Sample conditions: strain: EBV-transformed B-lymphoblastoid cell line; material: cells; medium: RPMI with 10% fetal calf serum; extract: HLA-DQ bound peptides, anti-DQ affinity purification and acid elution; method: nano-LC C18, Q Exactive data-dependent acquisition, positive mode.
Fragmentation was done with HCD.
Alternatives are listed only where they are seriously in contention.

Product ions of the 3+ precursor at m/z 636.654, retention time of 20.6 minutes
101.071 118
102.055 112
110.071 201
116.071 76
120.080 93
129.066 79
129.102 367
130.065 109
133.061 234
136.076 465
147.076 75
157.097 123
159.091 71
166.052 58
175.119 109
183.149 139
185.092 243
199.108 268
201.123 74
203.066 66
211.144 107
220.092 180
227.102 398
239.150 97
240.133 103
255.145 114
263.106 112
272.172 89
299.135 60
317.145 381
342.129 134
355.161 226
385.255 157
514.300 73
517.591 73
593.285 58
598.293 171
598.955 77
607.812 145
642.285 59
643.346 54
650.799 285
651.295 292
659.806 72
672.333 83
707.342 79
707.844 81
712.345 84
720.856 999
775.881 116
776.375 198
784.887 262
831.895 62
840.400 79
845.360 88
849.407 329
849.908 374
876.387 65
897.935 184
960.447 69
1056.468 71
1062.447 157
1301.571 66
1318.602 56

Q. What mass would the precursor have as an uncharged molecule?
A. Applying (m/z − 1.00728) × 3 yields 1906.940 Da.

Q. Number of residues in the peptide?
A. 16 amino acid residues.

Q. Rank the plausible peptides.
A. {"LPEQPETGRQEEELPR": "99%"}

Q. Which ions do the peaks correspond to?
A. 101.071 [immonium Q]; 102.055 [immonium E]; 175.119 [y1]; 183.149 [a2]; 211.144 [b2]; 255.145 [y2-17]; 272.172 [y2]; 355.161 [int PEQ]; 385.255 [y3]; 514.300 [y4]; 598.955 [y15(3+)]; 607.812 [y10(2+)]; 643.346 [y5]; 672.333 [y11(2+)]; 712.345 [y12-17(2+)]; 720.856 [y12(2+)]; 775.881 [y13-18(2+)]; 776.375 [y13-17(2+)]; 784.887 [y13(2+)]; 840.400 [y14-18(2+)]; 849.407 [y14(2+)]; 849.908 [y14(2+)+i]; 897.935 [y15(2+)]